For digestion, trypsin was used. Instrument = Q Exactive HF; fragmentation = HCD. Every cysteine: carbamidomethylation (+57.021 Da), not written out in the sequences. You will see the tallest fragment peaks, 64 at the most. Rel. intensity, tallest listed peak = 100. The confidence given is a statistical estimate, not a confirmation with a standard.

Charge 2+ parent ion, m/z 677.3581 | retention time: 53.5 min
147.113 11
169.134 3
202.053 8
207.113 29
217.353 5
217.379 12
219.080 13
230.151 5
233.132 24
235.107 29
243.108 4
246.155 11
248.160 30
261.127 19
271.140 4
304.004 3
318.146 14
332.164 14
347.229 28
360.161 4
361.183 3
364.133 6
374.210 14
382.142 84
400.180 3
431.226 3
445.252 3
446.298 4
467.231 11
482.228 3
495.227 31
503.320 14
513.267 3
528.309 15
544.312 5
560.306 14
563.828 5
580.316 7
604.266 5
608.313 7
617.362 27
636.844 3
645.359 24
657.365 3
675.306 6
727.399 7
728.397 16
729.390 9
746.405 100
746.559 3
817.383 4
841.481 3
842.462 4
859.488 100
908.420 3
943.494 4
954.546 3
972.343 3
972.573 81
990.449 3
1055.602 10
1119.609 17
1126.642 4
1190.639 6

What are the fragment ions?
- y1, 147.113
- a2, 207.113
- internal AM[Oxidation], 219.080
- y2-H2O, 230.151
- internal M[Oxidation]L-CO, 233.132
- b2, 235.107
- y2, 248.160
- internal M[Oxidation]L, 261.127
- internal NGV, 271.140
- b3-CH4SO, 318.146
- internal AM[Oxidation]L, 332.164
- y3, 347.229
- b3-H2O, 364.133
- internal M[Oxidation]LI, 374.210
- b3, 382.142
- internal ENGV, 400.180
- b4-CH4SO, 431.226
- y4, 446.298
- a4, 467.231
- b4, 495.227
- y5, 503.320
- y10-CH4SO²⁺, 528.309
- b5-CH4SO, 544.312
- y10²⁺, 560.306
- a5, 580.316
- b5, 608.313
- y6, 617.362
- precursor-CH4SO²⁺, 645.359
- y7-H2O, 728.397
- y7, 746.405
- y8-H2O, 841.481
- y8-NH3, 842.462
- y8, 859.488
- b8, 908.420
- b9-CH4SO, 943.494
- y9, 972.573
- b9-NH3, 990.449
- y10-CH4SO, 1055.602
- y10, 1119.609
- y11-CH4SO, 1126.642
- y11, 1190.639

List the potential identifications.
YAM[Oxidation]LIENGVVTK, probability 0.99